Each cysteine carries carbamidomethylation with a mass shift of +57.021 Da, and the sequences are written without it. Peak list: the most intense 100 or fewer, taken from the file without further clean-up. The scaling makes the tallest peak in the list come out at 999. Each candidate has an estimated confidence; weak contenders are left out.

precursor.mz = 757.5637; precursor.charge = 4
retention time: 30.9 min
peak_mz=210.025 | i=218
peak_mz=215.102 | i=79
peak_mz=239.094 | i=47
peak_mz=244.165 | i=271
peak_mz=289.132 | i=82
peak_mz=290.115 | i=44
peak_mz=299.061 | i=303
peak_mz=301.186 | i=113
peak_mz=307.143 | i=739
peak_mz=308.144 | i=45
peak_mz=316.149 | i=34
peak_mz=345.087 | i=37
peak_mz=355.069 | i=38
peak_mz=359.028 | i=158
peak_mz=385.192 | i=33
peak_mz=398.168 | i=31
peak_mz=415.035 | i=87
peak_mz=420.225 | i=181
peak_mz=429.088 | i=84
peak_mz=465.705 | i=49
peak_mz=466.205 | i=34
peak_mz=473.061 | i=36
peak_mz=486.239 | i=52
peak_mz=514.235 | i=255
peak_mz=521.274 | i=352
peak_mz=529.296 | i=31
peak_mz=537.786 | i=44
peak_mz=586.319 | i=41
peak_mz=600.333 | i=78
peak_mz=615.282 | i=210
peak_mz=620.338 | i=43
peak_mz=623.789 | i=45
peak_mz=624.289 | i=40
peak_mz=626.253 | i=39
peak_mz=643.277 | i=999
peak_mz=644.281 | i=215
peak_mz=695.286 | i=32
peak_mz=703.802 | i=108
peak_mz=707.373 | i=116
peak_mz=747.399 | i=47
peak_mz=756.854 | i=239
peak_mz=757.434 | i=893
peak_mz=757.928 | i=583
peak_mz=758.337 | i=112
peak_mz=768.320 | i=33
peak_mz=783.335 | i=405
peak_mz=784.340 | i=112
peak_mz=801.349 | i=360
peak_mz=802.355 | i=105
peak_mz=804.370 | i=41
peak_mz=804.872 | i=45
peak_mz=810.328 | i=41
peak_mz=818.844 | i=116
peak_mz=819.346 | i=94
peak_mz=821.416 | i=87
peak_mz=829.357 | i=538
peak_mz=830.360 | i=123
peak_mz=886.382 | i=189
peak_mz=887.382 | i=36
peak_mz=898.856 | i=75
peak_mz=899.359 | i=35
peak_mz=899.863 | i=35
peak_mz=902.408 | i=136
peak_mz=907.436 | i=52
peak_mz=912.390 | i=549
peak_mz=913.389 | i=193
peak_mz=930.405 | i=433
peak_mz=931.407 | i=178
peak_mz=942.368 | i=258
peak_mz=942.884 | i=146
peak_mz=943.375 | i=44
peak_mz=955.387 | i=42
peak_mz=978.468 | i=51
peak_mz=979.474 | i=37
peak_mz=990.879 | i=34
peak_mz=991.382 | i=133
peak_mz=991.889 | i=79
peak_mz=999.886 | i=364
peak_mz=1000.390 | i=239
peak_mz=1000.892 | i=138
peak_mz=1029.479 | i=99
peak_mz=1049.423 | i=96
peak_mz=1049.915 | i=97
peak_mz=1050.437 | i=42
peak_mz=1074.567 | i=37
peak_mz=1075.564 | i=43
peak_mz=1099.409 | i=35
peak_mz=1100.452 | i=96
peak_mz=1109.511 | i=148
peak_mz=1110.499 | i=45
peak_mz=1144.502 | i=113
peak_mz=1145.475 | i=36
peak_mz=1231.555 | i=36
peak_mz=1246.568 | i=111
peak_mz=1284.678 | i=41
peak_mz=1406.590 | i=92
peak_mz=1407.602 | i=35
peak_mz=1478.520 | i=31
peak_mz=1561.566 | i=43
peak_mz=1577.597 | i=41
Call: RNNEEWTVDSCTECHCQNSVTICK
ID confidence: secure
PTMs: only the fixed ones
Mass error: -3.9 ppm
Backbone bonds with an ion: 19 of 23
Protein match: Thrombospondin-1 (THBS1, P07996)
Location: 326-349
Measured neutral mass: 3026.226 Da
Fragment assignments: 215.102 (VD internal), 289.132 (y2-H2O+), 290.115 (y2-NH3+), 307.143 (y2+), 308.144 (y2+ isotope), 316.149 (TVD internal), 385.192 (b3+), 420.225 (y3+), 465.705 (b7++), 466.205 (b7++ isotope), 486.239 (a4+), 514.235 (b4+), 521.274 (y4+), 615.282 (y10-NH3++), 620.338 (y5+), 623.789 (y10++), 624.289 (y10++ isotope), 626.253 (b5-NH3+), 643.277 (b5+), 644.281 (b5+ isotope), 695.286 (y11-NH3++), 703.802 (y11++), 707.373 (y6+), 768.320 (y12++), 810.328 (y13-NH3++), 818.844 (y13++), 819.346 (y13++ isotope), 821.416 (y7+), 829.357 (b6+), 830.360 (b6+ isotope), 898.856 (y14++), 899.359 (y14++ isotope), 899.863 (y14++ 2nd isotope), 902.408 (a7+), 912.390 (b7-H2O+), 913.389 (b7-H2O+ isotope), 930.405 (b7+), 931.407 (b7+ isotope), 942.368 (y15++), 990.879 (y16-H2O++), 991.382 (y16-NH3++), 991.889 (y16-NH3++ isotope), 999.886 (y16++), 1000.390 (y16++ isotope), 1000.892 (y16++ 2nd isotope), 1029.479 (b8+), 1049.423 (y17++), 1109.511 (y9+), 1144.502 (b9+), 1246.568 (y10+), 1406.590 (y11+), 1407.602 (y11+ isotope)

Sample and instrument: The sample was taken from Homo sapiens. Fragmentation mode: HCD.